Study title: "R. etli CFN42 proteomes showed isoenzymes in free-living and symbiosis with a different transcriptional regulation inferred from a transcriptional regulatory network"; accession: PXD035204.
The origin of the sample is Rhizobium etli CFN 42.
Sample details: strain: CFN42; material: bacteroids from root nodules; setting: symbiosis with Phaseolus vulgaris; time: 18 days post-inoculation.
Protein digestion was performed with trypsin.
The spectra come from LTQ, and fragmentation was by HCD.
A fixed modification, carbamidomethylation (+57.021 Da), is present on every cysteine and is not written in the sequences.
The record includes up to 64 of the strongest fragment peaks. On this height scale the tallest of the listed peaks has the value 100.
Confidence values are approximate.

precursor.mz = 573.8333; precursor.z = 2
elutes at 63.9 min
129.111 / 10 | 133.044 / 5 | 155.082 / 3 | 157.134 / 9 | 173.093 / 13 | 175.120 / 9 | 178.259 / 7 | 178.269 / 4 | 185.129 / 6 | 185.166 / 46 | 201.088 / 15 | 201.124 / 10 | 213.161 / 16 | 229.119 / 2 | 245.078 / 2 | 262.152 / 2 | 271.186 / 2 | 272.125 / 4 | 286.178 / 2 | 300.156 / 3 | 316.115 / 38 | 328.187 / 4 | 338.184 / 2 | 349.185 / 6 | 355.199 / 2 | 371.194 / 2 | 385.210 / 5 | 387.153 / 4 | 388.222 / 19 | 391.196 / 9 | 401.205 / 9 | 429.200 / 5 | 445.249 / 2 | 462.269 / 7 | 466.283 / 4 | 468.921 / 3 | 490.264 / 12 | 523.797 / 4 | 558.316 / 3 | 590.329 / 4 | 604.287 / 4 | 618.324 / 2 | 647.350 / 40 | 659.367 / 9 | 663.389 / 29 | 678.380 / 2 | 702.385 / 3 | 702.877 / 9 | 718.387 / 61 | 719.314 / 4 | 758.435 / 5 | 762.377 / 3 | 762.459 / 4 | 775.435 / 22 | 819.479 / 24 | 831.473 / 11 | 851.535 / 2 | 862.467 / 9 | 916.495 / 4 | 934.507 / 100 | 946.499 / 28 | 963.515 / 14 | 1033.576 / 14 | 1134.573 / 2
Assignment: IVGDVELFVR (80%); IVDGVELFVR (15%)
These differ by one swap of neighbours.
Observed mass: 1145.652 Da
Peak annotations for the leading candidate:
ion	m/z
y1+	175.120
y5+	663.389
y6+	762.459
y8+	934.507
y9+	1033.576
b2+	213.161
b4+	385.210
y8-H2O+	916.495
a2+	185.166
VGD internal	272.125
VGDV internal	371.194